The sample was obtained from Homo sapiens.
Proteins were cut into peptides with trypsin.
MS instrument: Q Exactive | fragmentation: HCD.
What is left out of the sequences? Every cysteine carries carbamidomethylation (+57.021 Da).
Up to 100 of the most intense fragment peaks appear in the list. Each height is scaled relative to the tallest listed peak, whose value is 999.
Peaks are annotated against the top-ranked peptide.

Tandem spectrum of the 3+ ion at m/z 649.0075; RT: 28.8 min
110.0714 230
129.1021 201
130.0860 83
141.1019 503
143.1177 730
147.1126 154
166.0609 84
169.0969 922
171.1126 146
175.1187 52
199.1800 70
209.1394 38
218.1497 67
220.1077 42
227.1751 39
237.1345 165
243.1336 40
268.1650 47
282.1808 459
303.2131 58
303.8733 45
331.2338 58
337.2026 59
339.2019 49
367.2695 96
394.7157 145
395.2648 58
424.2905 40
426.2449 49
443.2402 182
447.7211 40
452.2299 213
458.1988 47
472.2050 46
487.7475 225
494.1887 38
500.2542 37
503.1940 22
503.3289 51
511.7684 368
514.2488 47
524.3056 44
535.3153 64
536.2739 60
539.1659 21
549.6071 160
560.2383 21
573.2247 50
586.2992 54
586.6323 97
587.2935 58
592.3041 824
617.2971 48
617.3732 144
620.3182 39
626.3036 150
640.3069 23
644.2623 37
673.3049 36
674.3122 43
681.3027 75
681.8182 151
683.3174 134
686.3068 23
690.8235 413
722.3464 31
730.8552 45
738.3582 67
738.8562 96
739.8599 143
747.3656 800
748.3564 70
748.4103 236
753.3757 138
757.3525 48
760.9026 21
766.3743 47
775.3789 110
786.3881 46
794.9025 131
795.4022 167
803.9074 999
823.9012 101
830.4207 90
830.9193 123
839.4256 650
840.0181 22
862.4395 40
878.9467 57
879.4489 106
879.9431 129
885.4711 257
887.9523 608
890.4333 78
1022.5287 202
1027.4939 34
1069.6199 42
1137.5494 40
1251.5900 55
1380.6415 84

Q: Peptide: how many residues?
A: Its length is 17 residues.

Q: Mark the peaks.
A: 147.1126 [y1]; 303.2131 [y2]; 503.3289 [y4]; 617.3732 [y5]; 748.4103 [y6]; 885.4711 [y7]; 443.2402 [y7++]; 1022.5287 [y8]; 511.7684 [y8++]; 1137.5494 [y9]; 1251.5900 [y10]; 626.3036 [y10++]; 1380.6415 [y11]; 690.8235 [y11++]; 747.3656 [y12++]; 803.9074 [y13++]; 839.4256 [y14++]; 887.9523 [y15++]; 592.3041 [y15+++]; 171.1126 [b2]; 268.1650 [b3]; 339.2019 [b4]; 129.1021 [y1-H2O]; 130.0860 [y1-NH3]; 617.2971 [y10-H2O++]; 681.8182 [y11-H2O++]; 738.3582 [y12-H2O++]; 738.8562 [y12-NH3++]; 794.9025 [y13-H2O++]; 795.4022 [y13-NH3++]; 830.4207 [y14-H2O++]; 830.9193 [y14-NH3++]; 878.9467 [y15-H2O++]; 143.1177 [a2]; 141.1019 [int. PA-CO]; 169.0969 [int. PA]; 199.1800 [int. LI-CO]; 227.1751 [int. LI]; 243.1336 [int. IE]; 282.1808 [int. IPA]; 395.2648 [int. IPAL]; 472.2050 [int. IEND]; 524.3056 [int. PALIE]; 110.0714 [immonium H]; 879.4489 [y15-H2O++ isotope]; 879.9431 [y15-H2O++ 2nd isotope]

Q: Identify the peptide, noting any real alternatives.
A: GIPALIENDHHMNSIRK (0.99)